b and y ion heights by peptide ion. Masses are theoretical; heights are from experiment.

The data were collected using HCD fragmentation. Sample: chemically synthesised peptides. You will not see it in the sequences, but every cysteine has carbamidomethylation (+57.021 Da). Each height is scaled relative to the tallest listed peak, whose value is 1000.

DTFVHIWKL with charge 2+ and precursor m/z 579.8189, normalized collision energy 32
• 132.102	180 y1
• 217.082	490 b2
• 260.197	710 y2
• 348.713	250 y5^2+
• 364.150	340 b3
• 398.247	90 y6^2+
• 446.276	520 y3
• 463.219	140 b4
• 471.782	250 y7^2+
• 514.272	80 b8^2+
• 522.305	150 y8^2+
• 559.360	260 y4
• 600.278	1000 b5
• 696.419	600 y5
• 713.362	840 b6
• 795.488	290 y6
• 899.441	270 b7
• 942.556	230 y7
• 1027.536	30 b8

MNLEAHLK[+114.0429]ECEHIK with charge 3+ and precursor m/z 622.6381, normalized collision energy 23
• 147.113	40 y1
• 246.091	280 b2
• 260.197	30 y2
• 359.175	50 b3
• 526.271	20 b8^2+
• 529.258	40 y7^2+
• 585.800	40 y8^2+
• 654.330	60 y9^2+
• 689.848	220 y10^2+
• 754.370	350 y11^2+
• 803.859	30 b12^2+
• 810.912	1000 y12^2+
• 815.372	40 y6
• 860.401	50 b13^2+
• 867.933	910 y13^2+
• 1057.510	20 y7
• 1170.594	20 y8

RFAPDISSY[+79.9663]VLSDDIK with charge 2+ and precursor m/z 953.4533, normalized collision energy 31
• 147.113	720 y1
• 260.197	1000 y2
• 304.177	130 b2
• 375.224	760 y3
• 490.251	270 y4
• 559.239	90 b9^2+
• 577.283	400 y5
• 587.294	990 b5
• 608.774	80 b10^2+
• 665.316	80 b11^2+
• 690.367	140 y6
• 700.378	460 b6
• 787.410	110 b7
• 874.442	90 b8
• 1117.471	370 b9
• 1206.529	120 y10
• 1216.540	570 b10
• 1319.613	270 y11
• 1329.624	440 b11
• 1416.656	90 b12
• 1531.693	420 y13
• 1646.710	780 b14
• 1759.794	90 b15

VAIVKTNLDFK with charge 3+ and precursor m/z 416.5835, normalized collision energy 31
• 147.113	330 y1
• 171.113	430 b2
• 284.197	80 b3
• 294.181	1000 y2
• 409.208	120 y3
• 433.243	210 y7^2+
• 482.777	220 y8^2+
• 522.292	100 y4
• 539.319	90 y9^2+
• 574.837	180 y10^2+
• 636.335	190 y5
• 737.383	820 y6
• 865.478	820 y7
• 964.546	410 y8

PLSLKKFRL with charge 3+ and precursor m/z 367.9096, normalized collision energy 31
• 211.144	160 b2
• 282.187	60 y4^2+
• 288.203	60 y2
• 298.176	290 b3
• 334.229	20 b6^2+
• 346.234	290 y5^2+
• 402.776	170 y6^2+
• 411.260	30 b4
• 435.271	750 y3
• 446.292	1000 y7^2+
• 485.813	20 b8^2+
• 502.834	720 y8^2+
• 563.366	900 y4
• 691.461	440 y5
• 804.545	100 y6
• 891.577	80 y7

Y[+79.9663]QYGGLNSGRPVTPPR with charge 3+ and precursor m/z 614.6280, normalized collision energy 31
• 369.224	20 y3
• 372.096	160 b2
• 440.262	20 y8^2+
• 470.272	10 y4
• 483.778	30 y9^2+
• 535.159	30 b3
• 540.799	90 y10^2+
• 597.341	40 y11^2+
• 625.852	140 y12^2+
• 654.363	690 y13^2+
• 666.393	50 y6
• 735.894	1000 y14^2+
• 799.924	10 y15^2+

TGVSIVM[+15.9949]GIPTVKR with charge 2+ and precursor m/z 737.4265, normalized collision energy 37
• 159.076	150 b2
• 175.119	280 y1
• 258.145	210 b3
• 303.214	60 y2
• 345.177	210 b4
• 402.282	40 y3
• 458.261	60 b5
• 459.266	40 y8^2+
• 503.330	30 y4
• 508.800	70 y9^2+
• 557.329	30 b6
• 565.342	30 y10^2+
• 600.383	1000 y5
• 608.858	10 y11^2+
• 713.467	100 y6
• 761.386	10 b8
• 770.488	690 y7
• 917.524	370 y8
• 1016.592	350 y9
• 1129.676	60 y10
• 1216.708	80 y11

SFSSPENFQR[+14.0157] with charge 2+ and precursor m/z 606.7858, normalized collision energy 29
• 189.135	60 y1
• 235.108	440 b2
• 317.193	30 y2
• 322.140	100 b3
• 402.704	610 y6^2+
• 446.220	100 y7^2+
• 464.262	50 y3
• 578.305	130 y4
• 707.347	90 y5
• 804.400	1000 y6
• 891.432	290 y7
• 978.464	700 y8

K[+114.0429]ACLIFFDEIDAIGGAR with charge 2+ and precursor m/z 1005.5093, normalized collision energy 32
• 175.119	70 y1
• 314.182	100 b2
• 360.199	100 y4
• 474.213	160 b3
• 544.320	310 y6
• 587.297	160 b4
• 659.347	100 y7
• 700.381	170 b5
• 772.431	70 y8
• 847.449	70 b6
• 901.474	180 y9
• 1016.501	250 y10
• 1163.569	370 y11
• 1310.638	1000 y12
• 1423.722	410 y13
• 1536.806	170 y14
• 1696.836	170 y15

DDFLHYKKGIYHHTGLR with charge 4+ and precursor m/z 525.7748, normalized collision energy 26
• 231.061	273 b2
• 292.169	545 y5^2+
• 345.224	91 y3
• 378.130	182 b3
• 446.272	273 y4
• 491.609	182 y12^3+
• 524.267	182 b8^2+
• 527.283	364 y9^2+
• 537.295	727 y13^3+
• 552.276	182 b13^3+
• 574.990	636 y14^3+
• 583.331	91 y5
• 591.331	182 y10^2+
• 624.013	1000 y15^3+
• 662.355	182 y16^3+
• 759.380	364 b12^2+